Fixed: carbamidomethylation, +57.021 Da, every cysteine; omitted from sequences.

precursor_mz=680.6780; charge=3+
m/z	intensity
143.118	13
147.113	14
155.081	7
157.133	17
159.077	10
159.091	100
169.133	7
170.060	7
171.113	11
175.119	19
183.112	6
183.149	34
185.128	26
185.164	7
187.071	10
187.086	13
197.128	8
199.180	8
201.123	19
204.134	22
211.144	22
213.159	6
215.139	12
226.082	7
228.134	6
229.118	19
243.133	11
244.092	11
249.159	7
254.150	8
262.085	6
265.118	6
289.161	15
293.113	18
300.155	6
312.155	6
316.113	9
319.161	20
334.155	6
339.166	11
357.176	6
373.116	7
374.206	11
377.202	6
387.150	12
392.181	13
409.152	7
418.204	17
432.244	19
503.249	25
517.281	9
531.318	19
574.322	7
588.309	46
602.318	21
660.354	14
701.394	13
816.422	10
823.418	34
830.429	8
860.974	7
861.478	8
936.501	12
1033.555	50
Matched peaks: 147.113 [y1 +K], 204.134 [y2 +G], 319.161 [y3 +D], 432.244 [y4 +I], 531.318 [y5 +V], 660.354 [y6 +E], 823.418 [y7 +Y], 936.501 [y8 +L], 1033.555 [y9 +P], 517.281 [y9^2], 185.128 [b2 +LA], 157.133 [a2], 300.155 [int(AVE)], 374.206 [int(PLY)], 392.181 [int(YEV)], 409.152 [int(TCF)], 503.249 [int(PLYE)], 602.318 [int(PLYEV)], 159.091 [W immonium]
Call: LAVETCFWPLYEVIDGK
ID confidence: 99%
Not ruled out: none
Precursor error: +2.3 ppm
Intensity explained: 46%
Bonds covered: 10 of 16
Species: Acetivibrio thermocellus
Precursor neutral mass: 2039.012 Da

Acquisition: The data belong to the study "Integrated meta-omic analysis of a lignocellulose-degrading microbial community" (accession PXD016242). The sample: organism: SEM1b microbial consortium (Ruminiclostridium thermocellum, Coprothermobacter proteolyticus, Methanothermobacter thermautotrophicus and others); material: cells from culture; medium: spruce cellulose medium; time: 18 h. The proteins were cleaved with trypsin. Instrument and fragmentation method: Q Exactive, HCD.